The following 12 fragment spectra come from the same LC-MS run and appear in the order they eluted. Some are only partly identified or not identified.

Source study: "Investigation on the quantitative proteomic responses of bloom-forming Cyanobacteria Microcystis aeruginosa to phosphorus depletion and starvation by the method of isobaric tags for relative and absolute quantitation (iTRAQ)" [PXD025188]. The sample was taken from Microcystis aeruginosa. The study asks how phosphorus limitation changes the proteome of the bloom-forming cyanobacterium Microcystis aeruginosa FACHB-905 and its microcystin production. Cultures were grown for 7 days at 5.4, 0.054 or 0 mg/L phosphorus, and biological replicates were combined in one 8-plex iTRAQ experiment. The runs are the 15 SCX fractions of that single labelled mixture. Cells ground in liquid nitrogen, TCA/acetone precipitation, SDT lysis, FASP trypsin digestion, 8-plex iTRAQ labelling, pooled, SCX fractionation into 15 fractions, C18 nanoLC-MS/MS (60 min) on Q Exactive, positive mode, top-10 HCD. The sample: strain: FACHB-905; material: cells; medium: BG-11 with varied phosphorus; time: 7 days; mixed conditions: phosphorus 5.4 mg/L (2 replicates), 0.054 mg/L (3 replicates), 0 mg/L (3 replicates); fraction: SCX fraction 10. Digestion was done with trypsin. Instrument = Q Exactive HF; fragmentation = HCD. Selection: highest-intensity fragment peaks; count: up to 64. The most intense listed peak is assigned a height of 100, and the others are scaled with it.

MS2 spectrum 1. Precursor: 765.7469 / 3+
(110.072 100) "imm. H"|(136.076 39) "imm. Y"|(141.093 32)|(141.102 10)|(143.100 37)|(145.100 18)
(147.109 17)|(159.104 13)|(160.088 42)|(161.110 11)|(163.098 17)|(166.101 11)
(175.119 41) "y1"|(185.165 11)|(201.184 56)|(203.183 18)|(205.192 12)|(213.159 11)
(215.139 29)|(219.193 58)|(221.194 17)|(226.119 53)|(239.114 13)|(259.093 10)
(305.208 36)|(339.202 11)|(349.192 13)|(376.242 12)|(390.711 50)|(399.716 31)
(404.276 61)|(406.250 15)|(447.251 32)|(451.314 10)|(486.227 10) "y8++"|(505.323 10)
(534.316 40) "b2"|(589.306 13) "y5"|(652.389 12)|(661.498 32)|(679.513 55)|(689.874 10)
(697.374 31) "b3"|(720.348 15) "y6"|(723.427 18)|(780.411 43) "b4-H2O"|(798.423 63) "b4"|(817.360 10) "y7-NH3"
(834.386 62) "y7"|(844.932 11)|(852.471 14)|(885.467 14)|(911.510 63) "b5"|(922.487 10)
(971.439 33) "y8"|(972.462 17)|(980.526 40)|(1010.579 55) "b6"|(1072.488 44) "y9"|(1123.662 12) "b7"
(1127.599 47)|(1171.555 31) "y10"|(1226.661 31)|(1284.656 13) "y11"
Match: (itraq8)-TQYTIVIVTHNMQQASR via the M+1 peak (firm)

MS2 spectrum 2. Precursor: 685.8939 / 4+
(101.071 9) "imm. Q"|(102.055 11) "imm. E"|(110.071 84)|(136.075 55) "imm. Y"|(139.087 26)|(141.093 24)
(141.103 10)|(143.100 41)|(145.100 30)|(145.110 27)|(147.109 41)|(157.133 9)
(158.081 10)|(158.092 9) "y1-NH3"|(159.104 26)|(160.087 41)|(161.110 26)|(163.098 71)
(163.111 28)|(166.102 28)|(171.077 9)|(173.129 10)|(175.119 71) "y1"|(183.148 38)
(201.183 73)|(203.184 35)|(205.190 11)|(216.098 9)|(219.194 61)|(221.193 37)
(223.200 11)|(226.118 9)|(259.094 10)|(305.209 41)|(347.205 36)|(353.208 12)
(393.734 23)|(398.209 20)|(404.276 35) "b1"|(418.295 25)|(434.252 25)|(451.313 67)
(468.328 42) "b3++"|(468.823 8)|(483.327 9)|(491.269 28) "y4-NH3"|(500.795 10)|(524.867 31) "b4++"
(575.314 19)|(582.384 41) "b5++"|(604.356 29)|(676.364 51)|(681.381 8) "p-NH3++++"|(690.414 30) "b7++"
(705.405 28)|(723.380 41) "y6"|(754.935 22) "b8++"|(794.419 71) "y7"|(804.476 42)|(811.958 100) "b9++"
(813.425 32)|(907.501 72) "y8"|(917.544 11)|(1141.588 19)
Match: (itraq8)-VVK(itraq8)LN(deam)TDENPIIASQYGIR via the M+1 peak (good)

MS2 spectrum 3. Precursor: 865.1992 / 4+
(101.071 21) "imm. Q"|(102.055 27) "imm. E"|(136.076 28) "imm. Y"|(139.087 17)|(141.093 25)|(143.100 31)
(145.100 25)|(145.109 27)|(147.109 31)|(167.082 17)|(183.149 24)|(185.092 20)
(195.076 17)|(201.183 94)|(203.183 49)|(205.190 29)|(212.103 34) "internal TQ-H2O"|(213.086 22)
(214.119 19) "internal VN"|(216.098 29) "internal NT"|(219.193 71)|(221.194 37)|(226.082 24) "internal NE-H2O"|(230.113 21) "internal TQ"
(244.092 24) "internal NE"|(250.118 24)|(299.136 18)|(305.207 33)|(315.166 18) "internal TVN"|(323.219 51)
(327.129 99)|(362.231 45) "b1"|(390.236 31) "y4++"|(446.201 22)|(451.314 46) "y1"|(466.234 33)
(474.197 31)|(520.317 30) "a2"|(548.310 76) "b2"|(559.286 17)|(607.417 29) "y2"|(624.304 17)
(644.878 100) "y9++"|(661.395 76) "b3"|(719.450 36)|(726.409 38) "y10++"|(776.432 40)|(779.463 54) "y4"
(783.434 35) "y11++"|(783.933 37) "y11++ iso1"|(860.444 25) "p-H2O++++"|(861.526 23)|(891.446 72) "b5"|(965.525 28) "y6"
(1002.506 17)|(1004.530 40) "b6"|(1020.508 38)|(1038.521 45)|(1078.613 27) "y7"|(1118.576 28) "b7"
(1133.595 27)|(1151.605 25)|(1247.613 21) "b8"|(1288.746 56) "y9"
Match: (itraq8)-GWIN(deam)DINETQNTTVNYPIIADGDRK(itraq8) via the M+1 peak (tentative); else (itraq8)-GWIN(deam)DINETQN(deam)TTVNYPIIADGDRK(itraq8) (speculative); else (itraq8)-GWIN(deam)DINETQ(deam)NTTVNYPIIADGDRK(itraq8) (speculative); else (itraq8)-GWIN(deam)DINETQNTTVN(deam)YPIIADGDRK(itraq8) (speculative)

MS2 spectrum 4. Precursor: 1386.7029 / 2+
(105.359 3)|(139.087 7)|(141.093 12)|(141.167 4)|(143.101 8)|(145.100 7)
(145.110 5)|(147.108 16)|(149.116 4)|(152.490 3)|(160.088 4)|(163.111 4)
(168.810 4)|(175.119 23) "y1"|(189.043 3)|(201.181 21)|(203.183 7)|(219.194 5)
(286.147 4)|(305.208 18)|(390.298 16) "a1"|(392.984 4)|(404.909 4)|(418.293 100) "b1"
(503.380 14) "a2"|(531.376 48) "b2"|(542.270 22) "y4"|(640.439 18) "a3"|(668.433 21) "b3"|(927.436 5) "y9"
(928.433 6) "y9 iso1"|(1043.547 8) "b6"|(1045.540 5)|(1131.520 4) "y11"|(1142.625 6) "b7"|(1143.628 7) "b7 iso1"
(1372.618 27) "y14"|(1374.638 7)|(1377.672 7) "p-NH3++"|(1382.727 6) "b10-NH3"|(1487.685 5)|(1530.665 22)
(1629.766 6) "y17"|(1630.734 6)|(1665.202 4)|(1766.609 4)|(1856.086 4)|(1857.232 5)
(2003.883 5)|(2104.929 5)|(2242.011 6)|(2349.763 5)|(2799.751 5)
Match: (itraq8)-LLHTC(cam)NVVGTPGSGFGAAGEGYFR via the M+1 peak (good); else (itraq8)-LLHTC(cam)N(deam)VVGTPGSGFGAAGEGYFR (speculative)

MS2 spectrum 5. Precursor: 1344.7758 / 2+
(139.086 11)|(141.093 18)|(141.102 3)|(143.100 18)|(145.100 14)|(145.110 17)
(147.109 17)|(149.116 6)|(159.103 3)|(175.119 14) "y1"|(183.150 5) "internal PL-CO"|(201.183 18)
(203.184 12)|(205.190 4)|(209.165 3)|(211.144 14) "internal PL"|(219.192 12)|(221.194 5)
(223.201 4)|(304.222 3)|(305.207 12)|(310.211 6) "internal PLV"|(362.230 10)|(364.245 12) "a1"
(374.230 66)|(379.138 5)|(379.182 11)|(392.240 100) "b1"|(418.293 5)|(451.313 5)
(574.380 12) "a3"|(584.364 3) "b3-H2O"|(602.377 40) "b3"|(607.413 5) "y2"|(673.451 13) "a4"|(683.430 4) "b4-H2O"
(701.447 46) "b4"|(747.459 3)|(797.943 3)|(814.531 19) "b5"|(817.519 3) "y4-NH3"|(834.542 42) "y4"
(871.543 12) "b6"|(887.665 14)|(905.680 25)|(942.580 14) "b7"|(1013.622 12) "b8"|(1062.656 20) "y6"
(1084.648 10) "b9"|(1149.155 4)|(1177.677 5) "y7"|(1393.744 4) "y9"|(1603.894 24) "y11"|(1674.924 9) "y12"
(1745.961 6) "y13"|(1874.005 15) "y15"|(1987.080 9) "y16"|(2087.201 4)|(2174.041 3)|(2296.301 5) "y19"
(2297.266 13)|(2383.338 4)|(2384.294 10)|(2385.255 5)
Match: (itraq8)-SPLVIGAAAPLSEDIDNIK(itraq8)R via the M+1 peak (firm)

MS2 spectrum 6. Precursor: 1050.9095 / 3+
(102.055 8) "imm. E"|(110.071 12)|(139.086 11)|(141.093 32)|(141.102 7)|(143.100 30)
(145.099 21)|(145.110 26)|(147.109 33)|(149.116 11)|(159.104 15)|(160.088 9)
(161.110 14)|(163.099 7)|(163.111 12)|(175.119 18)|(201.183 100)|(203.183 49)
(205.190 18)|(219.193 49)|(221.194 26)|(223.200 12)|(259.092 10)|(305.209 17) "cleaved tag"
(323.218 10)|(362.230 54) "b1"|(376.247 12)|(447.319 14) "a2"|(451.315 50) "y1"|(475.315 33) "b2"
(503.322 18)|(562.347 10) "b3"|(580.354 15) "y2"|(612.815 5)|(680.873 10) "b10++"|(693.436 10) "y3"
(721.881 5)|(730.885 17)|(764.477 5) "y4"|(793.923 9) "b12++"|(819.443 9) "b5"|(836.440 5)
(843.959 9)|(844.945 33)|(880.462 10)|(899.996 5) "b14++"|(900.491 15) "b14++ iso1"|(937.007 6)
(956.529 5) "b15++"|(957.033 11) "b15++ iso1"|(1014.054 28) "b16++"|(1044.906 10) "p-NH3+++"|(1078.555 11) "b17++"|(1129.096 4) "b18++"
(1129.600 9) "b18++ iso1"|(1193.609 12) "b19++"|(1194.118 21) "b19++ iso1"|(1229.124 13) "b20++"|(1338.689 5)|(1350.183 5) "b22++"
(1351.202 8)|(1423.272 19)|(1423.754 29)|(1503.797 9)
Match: (itraq8)-GISQENASLRPEVILDETEALEK(itraq8) via the M+1 peak (firm)

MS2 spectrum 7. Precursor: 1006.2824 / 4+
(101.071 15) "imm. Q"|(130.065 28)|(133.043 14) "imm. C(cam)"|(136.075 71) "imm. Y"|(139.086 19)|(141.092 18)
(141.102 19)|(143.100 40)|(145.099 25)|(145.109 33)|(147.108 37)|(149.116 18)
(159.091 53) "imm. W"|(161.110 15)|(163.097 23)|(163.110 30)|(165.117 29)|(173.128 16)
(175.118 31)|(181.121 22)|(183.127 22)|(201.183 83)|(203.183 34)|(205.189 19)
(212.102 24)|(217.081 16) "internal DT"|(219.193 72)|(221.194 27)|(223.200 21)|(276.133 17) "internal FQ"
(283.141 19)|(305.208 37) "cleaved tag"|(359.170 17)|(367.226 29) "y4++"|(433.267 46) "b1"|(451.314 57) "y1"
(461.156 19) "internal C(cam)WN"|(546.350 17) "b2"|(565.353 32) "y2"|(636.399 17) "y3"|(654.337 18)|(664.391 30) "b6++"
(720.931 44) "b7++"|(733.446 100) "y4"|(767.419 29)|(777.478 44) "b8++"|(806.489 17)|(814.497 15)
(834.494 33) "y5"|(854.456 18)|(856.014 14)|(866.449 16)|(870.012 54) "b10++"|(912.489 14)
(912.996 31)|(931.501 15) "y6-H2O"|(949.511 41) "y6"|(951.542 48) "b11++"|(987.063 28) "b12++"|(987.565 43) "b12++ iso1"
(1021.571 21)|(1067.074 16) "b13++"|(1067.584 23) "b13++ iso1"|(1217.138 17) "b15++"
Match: (itraq8)-QIGK(itraq8)EYLLGQYAC(cam)WNYFQTVDTPANK(itraq8) via the M+2 peak (good)

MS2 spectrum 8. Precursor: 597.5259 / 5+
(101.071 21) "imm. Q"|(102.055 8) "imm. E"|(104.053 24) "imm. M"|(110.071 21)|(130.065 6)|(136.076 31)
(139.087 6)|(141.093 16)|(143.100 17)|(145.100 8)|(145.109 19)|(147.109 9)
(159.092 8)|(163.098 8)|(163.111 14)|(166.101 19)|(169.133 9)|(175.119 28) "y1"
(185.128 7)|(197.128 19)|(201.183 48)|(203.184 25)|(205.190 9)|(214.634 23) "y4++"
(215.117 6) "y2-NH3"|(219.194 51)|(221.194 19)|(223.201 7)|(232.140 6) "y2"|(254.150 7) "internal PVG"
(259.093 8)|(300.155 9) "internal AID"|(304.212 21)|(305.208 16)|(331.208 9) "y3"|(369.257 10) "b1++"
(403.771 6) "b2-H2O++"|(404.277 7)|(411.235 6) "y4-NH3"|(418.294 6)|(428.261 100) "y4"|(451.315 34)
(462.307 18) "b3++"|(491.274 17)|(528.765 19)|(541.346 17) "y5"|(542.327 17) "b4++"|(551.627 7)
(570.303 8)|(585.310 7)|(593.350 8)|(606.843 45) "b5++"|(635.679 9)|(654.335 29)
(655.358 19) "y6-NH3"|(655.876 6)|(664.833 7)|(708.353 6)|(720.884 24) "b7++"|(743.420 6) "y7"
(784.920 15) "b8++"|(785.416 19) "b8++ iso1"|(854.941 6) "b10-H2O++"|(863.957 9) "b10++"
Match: (itraq8)-K(itraq8)SVC(cam)EPMQTGITAIDAMIPVGR via the M+1 peak (firm)

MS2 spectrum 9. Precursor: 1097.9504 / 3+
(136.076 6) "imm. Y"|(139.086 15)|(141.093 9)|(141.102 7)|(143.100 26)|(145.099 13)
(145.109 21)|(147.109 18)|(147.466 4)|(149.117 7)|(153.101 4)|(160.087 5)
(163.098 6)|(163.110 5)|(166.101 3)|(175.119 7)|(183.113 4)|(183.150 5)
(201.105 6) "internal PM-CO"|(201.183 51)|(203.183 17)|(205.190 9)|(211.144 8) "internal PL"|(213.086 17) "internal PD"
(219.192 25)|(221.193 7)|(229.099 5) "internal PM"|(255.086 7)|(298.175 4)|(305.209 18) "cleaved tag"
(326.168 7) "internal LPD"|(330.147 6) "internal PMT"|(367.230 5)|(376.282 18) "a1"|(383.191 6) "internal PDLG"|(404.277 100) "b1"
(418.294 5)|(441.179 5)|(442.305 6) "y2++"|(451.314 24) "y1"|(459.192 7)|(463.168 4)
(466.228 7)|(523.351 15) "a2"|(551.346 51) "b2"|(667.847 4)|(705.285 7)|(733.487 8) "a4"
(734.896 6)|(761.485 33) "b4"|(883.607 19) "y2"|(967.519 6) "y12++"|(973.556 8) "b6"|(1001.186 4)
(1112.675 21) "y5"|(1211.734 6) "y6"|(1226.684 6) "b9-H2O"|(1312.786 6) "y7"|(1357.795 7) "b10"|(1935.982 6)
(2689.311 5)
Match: (itraq8)-VFPLPDLGTLPMTEYTVGGDK(itraq8)K(itraq8) via the M+1 peak (good)

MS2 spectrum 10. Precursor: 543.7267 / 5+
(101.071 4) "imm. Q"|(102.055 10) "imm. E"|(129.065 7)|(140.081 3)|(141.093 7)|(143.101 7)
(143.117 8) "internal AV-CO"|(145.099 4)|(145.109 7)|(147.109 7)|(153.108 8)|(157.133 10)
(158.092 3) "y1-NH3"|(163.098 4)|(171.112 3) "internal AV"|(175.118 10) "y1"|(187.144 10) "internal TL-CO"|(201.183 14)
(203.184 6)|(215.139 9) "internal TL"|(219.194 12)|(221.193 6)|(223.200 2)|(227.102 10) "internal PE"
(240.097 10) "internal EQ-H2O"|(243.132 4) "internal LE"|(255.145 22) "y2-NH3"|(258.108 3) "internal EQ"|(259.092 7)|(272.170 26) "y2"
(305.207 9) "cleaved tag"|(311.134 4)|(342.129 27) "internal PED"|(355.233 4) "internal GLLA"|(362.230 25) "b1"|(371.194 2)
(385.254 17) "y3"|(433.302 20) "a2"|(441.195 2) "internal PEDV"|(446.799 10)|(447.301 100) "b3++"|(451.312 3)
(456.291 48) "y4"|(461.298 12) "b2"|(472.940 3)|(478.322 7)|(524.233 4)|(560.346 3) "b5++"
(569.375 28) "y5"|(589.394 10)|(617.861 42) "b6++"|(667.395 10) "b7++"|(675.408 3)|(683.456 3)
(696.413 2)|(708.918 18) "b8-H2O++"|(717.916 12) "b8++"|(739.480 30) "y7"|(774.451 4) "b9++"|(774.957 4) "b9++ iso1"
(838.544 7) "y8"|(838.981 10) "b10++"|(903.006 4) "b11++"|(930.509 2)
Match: (itraq8)-GVK(itraq8)PEDVTLEQAVGLLALPR via the M+1 peak (firm)

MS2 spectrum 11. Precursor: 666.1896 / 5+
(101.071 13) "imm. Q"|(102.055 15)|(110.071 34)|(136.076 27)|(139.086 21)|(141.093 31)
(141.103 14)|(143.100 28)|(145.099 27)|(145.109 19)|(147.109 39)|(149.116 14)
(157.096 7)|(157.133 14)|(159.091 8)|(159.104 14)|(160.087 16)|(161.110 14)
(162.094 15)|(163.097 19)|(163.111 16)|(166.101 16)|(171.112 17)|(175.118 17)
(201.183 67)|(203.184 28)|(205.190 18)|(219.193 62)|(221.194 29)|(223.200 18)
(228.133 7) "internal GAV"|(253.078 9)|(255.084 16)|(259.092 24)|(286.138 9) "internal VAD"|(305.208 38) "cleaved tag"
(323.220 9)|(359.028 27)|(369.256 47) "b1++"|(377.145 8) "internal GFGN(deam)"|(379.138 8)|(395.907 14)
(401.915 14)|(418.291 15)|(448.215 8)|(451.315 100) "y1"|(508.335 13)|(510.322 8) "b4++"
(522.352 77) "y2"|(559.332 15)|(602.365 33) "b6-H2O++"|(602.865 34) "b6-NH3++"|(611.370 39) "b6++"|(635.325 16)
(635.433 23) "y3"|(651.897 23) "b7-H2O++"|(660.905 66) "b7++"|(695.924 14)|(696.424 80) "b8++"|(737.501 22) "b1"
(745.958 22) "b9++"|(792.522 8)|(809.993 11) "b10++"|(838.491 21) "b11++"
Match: (itraq8)-K(itraq8)PANTTVAVQGFGN(deam)AGAVVADLLAK(itraq8) via the M+1 peak (fair); else (itraq8)-K(itraq8)PANTTVAVQGFGNAGAVVADLLAK(itraq8) via the M+2 peak (speculative)

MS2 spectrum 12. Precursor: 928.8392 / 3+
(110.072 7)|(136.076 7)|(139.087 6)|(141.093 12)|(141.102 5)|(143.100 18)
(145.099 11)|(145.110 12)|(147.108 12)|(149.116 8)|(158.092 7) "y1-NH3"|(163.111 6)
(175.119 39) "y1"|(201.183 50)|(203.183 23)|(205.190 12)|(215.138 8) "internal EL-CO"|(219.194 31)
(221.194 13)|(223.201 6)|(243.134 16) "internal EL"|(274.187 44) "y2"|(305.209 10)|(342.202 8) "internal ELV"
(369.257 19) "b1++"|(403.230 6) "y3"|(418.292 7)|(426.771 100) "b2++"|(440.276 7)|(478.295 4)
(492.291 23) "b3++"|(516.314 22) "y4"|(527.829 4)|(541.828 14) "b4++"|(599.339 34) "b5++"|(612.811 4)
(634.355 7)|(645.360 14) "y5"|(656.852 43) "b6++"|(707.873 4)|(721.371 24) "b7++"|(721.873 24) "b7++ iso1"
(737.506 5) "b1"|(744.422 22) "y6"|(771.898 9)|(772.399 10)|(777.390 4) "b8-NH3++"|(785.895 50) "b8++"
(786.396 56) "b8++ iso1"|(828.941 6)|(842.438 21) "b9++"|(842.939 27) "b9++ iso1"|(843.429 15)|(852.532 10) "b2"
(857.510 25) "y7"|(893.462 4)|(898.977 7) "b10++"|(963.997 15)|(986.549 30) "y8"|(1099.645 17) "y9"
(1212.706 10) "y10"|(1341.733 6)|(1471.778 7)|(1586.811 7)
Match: (itraq8)-K(itraq8)DMVDDEELLELVELEVR via the M+2 peak (firm)